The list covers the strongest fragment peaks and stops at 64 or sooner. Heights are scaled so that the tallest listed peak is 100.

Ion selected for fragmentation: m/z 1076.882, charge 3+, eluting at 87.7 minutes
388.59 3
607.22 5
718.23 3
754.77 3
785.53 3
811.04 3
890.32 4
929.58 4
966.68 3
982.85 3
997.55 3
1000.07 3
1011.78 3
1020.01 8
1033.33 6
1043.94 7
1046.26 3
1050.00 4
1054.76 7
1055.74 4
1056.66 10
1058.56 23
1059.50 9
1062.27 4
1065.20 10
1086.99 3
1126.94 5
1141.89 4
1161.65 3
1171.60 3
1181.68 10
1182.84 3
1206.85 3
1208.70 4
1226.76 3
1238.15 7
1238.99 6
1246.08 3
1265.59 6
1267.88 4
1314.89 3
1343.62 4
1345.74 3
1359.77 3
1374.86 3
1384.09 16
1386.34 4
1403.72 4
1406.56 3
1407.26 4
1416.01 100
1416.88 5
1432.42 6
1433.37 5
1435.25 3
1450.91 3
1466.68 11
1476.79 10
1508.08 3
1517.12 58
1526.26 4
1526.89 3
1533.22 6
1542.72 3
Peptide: PVTTPEEIAQVATISANGDKEIGNIISDAM(+15.99)K
How sure: 0.90
Competing matches: none
Modifications: oxidation on M30
Monoisotopic mass: 3227.6231 Da
Bonds covered: 8 of 30
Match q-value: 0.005
Protein match: 60 kDa heat shock protein, mitochondrial (HSPD1, P10809)
Location: 161-191
Taxon: Homo sapiens
Neutral mass: 3227.624 Da
What each peak is: y27 2+ = 1416.01, y29 2+ = 1517.12, y28 2+ = 1466.68, y23 2+ = 1181.68, y24 2+ = 1238.15, b6-H2O = 607.22, y15 2+ = 811.04, b14 = 1450.91, b23 2+ = 1161.65

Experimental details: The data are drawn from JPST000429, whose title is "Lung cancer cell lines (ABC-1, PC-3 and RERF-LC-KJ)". The sample was obtained from Homo sapiens. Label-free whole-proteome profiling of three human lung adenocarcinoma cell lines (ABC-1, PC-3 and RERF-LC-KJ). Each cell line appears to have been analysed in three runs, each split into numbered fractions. Experimental condition: strain: PC-3; material: cells; health: lung adenocarcinoma. Peptides were generated by digestion with trypsin. Measured on LTQ Orbitrap (CID). Low-resolution MS/MS; allow 0.5 m/z on fragment masses.